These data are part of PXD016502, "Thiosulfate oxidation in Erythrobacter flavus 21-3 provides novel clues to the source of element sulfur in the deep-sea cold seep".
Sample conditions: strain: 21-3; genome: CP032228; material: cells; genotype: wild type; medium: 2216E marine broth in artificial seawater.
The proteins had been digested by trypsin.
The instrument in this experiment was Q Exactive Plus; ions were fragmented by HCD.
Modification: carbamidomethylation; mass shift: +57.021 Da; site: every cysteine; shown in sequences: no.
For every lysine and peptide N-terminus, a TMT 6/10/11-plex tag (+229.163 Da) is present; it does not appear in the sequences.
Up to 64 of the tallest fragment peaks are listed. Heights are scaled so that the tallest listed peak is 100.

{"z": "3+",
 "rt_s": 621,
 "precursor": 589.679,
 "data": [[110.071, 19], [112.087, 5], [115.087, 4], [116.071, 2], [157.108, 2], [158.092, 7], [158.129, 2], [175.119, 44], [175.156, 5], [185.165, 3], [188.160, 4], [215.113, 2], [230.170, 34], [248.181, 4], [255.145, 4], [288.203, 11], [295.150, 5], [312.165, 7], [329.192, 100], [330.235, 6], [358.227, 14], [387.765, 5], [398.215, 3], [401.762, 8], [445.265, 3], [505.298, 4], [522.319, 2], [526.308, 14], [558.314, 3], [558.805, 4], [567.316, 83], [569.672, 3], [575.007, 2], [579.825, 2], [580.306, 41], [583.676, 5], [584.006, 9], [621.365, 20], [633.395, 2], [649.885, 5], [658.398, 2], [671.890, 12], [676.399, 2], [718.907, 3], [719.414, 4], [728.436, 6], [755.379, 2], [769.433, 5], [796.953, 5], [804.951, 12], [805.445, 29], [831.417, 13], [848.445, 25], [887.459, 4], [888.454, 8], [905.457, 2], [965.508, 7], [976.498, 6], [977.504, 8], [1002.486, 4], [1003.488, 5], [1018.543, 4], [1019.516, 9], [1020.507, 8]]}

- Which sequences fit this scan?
  TNKPLNDTIHR
Confidence in the match: near certain, 99%

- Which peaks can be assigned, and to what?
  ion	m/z
y_1+	175.119
whole tag	230.170
b_7++	621.365
H immonium	110.071
y_4+	526.308
b_8++	671.890
prec-NH3+++	584.006
b_3++	401.762
y_1-NH3+	158.092
y_8+	965.508
y_5-H2O++	312.165
b_9++	728.436
prec-H2O+++	583.676
R-NH3 immonium	112.087
b_10++	796.953
y_2-NH3+	295.150
y_4-NH3++	255.145
b_9-H2O++	719.414
y_10++	718.907
b_2+	445.265
y_1-H2O+	157.108
y_6+	755.379

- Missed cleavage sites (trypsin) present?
  No missed sites.

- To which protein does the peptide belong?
  Phosphogluconate dehydratase (edd, A0A3T1CGN9), residues 2 to 12.

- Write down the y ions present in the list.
  y1, y4, y6, y8 and y10.